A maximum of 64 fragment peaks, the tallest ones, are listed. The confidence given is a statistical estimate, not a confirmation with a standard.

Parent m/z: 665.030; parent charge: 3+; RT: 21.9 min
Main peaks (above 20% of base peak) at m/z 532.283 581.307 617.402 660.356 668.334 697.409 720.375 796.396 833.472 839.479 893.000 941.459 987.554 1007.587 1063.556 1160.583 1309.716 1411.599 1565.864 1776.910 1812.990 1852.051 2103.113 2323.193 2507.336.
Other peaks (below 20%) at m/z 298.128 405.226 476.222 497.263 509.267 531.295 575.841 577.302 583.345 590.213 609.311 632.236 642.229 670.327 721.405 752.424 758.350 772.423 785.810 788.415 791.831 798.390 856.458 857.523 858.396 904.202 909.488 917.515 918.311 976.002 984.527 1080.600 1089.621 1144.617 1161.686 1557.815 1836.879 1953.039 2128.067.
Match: DTVIKYLPGPLQDMFKK
Confidence: 45%
Next best: DTVLKYLPGPLQDMFKK (prob. 45%)
Precursor neutral mass: 1992.068 Da
Peak assignments for the leading candidate: 796.40 y_6; 987.55 b_9; 833.47 b_7; 668.33 y_5; 532.28 y_9++; 839.48 y_14++; 1063.56 y_9; 909.49 y_7

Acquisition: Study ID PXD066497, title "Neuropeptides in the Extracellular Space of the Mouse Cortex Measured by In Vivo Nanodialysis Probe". Sample source (organism): Mus musculus. Keep in mind that nobody digested this sample with a protease before measuring it. The spectra were recorded on timsTOF Pro.